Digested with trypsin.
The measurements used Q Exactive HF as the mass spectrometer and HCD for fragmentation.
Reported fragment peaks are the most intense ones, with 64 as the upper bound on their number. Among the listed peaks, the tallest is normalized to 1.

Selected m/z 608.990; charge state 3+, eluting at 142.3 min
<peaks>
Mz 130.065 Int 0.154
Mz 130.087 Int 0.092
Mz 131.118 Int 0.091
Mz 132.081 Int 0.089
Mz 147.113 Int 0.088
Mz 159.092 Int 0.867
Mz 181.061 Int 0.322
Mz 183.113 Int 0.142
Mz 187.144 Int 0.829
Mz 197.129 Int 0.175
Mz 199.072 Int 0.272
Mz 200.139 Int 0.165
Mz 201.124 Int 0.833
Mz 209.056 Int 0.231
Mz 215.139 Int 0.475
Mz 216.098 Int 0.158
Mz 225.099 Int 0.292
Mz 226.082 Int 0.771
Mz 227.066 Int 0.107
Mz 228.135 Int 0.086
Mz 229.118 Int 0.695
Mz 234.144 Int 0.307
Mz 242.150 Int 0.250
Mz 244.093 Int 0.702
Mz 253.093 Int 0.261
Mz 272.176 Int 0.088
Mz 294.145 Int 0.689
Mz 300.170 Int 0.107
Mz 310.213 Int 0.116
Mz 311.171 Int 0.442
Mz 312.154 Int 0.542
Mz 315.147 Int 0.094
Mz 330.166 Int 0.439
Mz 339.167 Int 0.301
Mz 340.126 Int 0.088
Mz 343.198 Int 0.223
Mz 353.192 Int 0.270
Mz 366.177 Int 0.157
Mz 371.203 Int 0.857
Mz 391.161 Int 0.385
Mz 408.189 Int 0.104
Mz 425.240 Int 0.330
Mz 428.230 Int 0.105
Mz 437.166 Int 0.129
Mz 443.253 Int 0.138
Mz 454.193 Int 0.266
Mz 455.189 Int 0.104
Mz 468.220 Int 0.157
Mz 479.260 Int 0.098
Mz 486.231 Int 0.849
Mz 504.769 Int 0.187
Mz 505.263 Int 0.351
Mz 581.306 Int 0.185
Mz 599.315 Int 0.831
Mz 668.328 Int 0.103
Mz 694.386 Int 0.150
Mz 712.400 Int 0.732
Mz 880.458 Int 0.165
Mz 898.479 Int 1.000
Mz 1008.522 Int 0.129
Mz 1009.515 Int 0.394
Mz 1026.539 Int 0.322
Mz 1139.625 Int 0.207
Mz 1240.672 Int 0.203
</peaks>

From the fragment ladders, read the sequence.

The neutral mass is 1823.948 Da for the 3+ precursor at m/z 608.990.

The y ions, taken from the C-terminus, build up from water plus a proton (19.018):
y1 147.113: +128.095 = K
y2 234.144: +87.031 = S
y3 371.203: +137.059 = H
y4 486.231: +115.028 = D
y5 599.315: +113.084 = L/I
y6 712.400: +113.085 = L/I
y7 898.479: +186.079 = W
y8 1026.539: +128.060 = Q
y9 1139.625: +113.086 = L/I
y10 1240.672: +101.047 = T
The gap from the last y ion to the whole peptide (MH+) is 584.28, which corresponds to an unread stretch

Sequence with mass gaps: <gap 584.28>TLQWLLDHSK. Leu and Ile weigh the same, so both are written L.

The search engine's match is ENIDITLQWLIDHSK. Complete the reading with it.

584.28 Da is ENIDI, whose residues add up to 584.281.
The peptide's calculated mass is 1823.942 Da.

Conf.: 0.99
What each peak is: {"898.479": "y7", "159.092": "immonium W", "371.203": "y3", "486.231": "y4", "201.124": "internal-ID-28", "599.315": "y5", "187.144": "internal-IT-28", "226.082": "b2-18", "712.400": "y6", "244.093": "b2", "229.118": "internal-ID", "312.154": "internal-DIT-18", "215.139": "internal-IT", "330.166": "internal-DIT", "1009.515": "y8-17", "505.263": "y8-17(2+)", "1026.539": "y8", "234.144": "y2", "339.167": "b3-18", "225.099": "internal-HS", "353.192": "y3-18", "454.193": "b4-18", "253.093": "internal-DH", "242.150": "internal-LQ", "343.198": "internal-TLQ", "1139.625": "y9", "1240.672": "y10", "504.769": "y8-18(2+)", "581.306": "y5-18", "197.129": "internal-IT-18", "200.139": "internal-NI-28", "216.098": "a2", "468.220": "y4-18", "366.177": "internal-IDH", "694.386": "y6-18", "443.253": "internal-IDIT", "1008.522": "y8-18", "300.170": "internal-WL", "227.066": "b2-17", "428.230": "internal-LQW", "668.328": "b6-18", "479.260": "internal-LIDH", "315.147": "internal-QW", "130.087": "y1-17", "147.113": "y1", "272.176": "internal-WL-28", "340.126": "internal-DHS", "228.135": "internal-NI"}